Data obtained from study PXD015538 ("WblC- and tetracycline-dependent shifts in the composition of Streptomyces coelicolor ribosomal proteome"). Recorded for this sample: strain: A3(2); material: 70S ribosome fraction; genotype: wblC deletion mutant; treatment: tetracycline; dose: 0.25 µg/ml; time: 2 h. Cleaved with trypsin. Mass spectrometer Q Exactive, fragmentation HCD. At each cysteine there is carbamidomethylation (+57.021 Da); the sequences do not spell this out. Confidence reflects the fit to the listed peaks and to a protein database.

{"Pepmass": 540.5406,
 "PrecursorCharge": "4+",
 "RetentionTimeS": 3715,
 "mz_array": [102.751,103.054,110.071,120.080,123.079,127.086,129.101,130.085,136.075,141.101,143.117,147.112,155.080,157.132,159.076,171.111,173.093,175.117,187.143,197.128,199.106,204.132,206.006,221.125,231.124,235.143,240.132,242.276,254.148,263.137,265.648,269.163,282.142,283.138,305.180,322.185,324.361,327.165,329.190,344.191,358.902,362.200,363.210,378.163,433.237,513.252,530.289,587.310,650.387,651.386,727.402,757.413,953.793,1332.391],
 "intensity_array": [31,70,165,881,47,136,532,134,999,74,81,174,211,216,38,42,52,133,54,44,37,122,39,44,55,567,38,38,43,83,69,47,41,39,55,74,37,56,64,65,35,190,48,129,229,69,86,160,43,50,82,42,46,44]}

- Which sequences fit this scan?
  YVDAIDKHTIVFGIGPAGTGK (confidence 99%)

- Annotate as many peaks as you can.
  immonium H 110.071; immonium F 120.080; internal GP-CO 127.086; y1-H2O+ 129.101; y1-NH3+ 130.085; immonium Y 136.075; internal GI-CO 143.117; y1+ 147.112; internal GP 155.080; internal GT 159.076; internal GI 171.111; y4-NH3++ 173.093; y2+ 204.132; a2+ 235.143; b2+ 263.137; y6++ 265.648; internal GPAG 283.138; y3+ 305.180; internal PAGT 327.165; y4-H2O+ 344.191; y4+ 362.200; b3+ 378.163; y5+ 433.237; b9-H2O++ 513.252; y6+ 530.289; y7+ 587.310; y9+ 757.413

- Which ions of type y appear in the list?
  y1, y2, y3, y4, y5, y6, y7 and y9.